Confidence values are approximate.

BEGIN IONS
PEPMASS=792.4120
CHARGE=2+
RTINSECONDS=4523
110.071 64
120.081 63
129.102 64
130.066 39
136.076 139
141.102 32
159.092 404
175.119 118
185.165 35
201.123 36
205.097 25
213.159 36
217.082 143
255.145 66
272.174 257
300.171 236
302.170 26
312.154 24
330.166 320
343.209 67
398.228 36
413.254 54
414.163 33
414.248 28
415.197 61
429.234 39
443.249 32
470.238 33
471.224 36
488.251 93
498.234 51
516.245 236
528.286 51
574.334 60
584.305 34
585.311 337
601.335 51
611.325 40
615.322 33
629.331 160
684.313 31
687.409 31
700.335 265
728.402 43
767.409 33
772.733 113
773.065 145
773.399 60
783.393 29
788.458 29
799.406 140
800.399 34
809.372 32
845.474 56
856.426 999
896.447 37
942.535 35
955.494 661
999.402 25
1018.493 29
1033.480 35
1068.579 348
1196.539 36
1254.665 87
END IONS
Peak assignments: imm(W) = 159.092; y1+ = 175.119; internal LV-CO = 185.165; internal LV = 213.159; b2+ = 217.082; y2-NH3+ = 255.145; y2+ = 272.174; internal LW = 300.171; a3+ = 302.170; b3-H2O+ = 312.154; b3+ = 330.166; y3+ = 343.209; internal LWL = 413.254; y4+ = 414.248; internal DLW = 415.197; a4+ = 488.251; b4-H2O+ = 498.234; b4+ = 516.245; y5+ = 528.286; y6+ = 585.311; a5+ = 601.335; b5-H2O+ = 611.325; b5+ = 629.331; y7+ = 700.335; b6+ = 728.402; b7-H2O+ = 767.409; y8+ = 799.406; y9+ = 856.426; y10+ = 955.494; y11+ = 1068.579; y12+ = 1254.665
Assignment: TDLWLVGVDGNAAPR
Est. probability: 0.99
Alternative assignments: none in contention
Modified residues: none
Molecular formula: C70H110N20O22
Precursor error: -0.6 ppm
Matched intensity: 78%
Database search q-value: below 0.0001
Organism: Myxococcus xanthus
Precursor neutral mass: 1582.809 Da

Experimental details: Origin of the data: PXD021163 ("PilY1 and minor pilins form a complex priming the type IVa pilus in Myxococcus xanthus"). Sample source (organism): Myxococcus xanthus DK 1622. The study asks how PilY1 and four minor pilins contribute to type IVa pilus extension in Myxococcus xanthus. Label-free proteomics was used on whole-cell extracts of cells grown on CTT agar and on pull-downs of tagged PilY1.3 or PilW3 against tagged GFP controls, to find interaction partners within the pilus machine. Sample conditions: strain: DK1622 derivative. Proteolysis: trypsin. Instrument = Q Exactive.